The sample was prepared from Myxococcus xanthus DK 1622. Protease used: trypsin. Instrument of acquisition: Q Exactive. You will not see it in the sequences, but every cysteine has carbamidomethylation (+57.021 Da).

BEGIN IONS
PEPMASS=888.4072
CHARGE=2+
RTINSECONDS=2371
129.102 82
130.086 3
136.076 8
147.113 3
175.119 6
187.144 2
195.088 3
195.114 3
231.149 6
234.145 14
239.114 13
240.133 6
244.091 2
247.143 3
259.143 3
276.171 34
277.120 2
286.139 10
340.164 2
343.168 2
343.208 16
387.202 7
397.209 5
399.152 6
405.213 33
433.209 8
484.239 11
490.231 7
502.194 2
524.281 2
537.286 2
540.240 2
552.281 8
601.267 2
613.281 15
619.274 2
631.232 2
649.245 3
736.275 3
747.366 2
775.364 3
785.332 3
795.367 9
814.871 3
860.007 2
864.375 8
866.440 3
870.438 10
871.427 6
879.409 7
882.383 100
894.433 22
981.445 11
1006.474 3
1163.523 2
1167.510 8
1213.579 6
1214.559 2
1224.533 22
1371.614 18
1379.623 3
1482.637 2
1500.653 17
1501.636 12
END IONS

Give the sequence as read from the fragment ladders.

In neutral form, the 2+ precursor at m/z 888.4072 has a mass of 1774.800 Da.

y series, C-terminal residue first, counted from water plus a proton (19.018):
y1 147.113: +128.095 = K
y2 234.145: +87.032 = S
y3 397.209: +163.064 = Y
y4 484.239: +87.030 = S
y5 613.281: +129.042 = E
y7 785.332: +172.051 = a gap that may be D + G (this step gives no order)
y8 882.383: +97.051 = P
y9 981.445: +99.062 = V
y(n) 1167.510: +186.065 = a gap that may be W, or A + D, or E + G (this step gives no order)
y(n) 1224.533: +57.023 = G
y(n) 1371.614: +147.081 = F
y(n) 1500.653: +129.039 = E
Whole peptide (MH+) minus the last y ion: 275.15 = a gap that may be F + K (this step gives no order)

b ladder, read from the N-terminal end, beginning with a proton (1.007):
b2 276.171: +275.164 = a gap that may be F + K (this step gives no order)
b3 405.213: +129.042 = E
b4 552.281: +147.068 = F
b(n) 795.367: +243.086 = a gap that may be D + Q, or E + N, or G + W (this step gives no order)
b(n) 894.433: +99.066 = V
b(n) 1163.523: +269.090 = residues not identified by this step

These steps get as far as [275.164]EFG[186.065]VP[172.051]ESYSK, leaving the gaps open.

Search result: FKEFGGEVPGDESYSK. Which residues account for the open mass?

275.164: FK, 275.163 by calculation
186.065: GE, 186.064 by calculation
172.051: GD, 172.048 by calculation
Calculated mass 1774.805 Da; observed 1774.800 Da.

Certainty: confident, 99%
Fragment matches: 147.113: y1, 234.145: y2, 397.209: y3, 484.239: y4, 613.281: y5, 785.332: y7, 882.383: y8, 981.445: y9, 1167.510: y11, 1224.533: y12, 1371.614: y13, 1500.653: y14, 814.871: y15++, 276.171: b2, 405.213: b3, 552.281: b4, 795.367: b7, 894.433: b8, 1163.523: b11, 1379.623: b13, 129.102: y1-H2O, 130.086: y1-NH3, 864.375: y8-H2O, 1482.637: y14-H2O, 259.143: b2-NH3, 387.202: b3-H2O, 866.440: a8, 879.409: parent-H2O++, 244.091: int GGE, 277.120: int EF, 286.139: int GEV, 399.152: int PGDE, 649.245: int PGDESY, 136.076: imm Y